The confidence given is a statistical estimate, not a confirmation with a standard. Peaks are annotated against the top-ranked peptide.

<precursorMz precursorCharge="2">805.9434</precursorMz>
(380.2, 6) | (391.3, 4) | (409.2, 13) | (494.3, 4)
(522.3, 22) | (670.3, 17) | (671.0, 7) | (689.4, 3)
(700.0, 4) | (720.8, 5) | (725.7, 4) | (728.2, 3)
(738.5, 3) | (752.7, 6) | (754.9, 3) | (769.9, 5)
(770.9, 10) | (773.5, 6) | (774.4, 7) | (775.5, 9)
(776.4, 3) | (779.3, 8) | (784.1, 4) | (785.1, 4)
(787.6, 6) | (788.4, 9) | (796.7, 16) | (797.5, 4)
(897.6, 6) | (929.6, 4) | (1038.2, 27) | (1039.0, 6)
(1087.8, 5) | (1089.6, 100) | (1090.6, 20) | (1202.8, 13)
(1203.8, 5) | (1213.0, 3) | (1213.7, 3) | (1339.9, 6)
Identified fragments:
1089.6: y11
1202.8: y12
1339.9: y13
670.3: y13++
409.2: b3
522.3: b4
391.3: b3-H2O
494.3: a4
796.7: prec-H2O++
1090.6: y11 M+1
1203.8: y12 M+1
Interpretation: (cam)-ITHLPTGVIATSSEK [40%] or none of these [60%]
Observed mass: 1609.872 Da

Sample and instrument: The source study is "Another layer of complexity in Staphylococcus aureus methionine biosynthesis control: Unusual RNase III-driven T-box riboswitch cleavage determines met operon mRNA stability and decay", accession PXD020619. The sample is from Staphylococcus aureus subsp. aureus str. Newman. Conditions of this sample: strain: Newman; material: cells; medium: chemically defined medium without methionine; treatment: methionine addition after methionine deprivation; dose: 10 mM methionine; time: 60 min after methionine addition; method: Orbitrap Elite, label-free. Proteolysis was carried out with trypsin. Fragmentation used: CID. Fragment masses are of low resolution, good to about 0.5 m/z.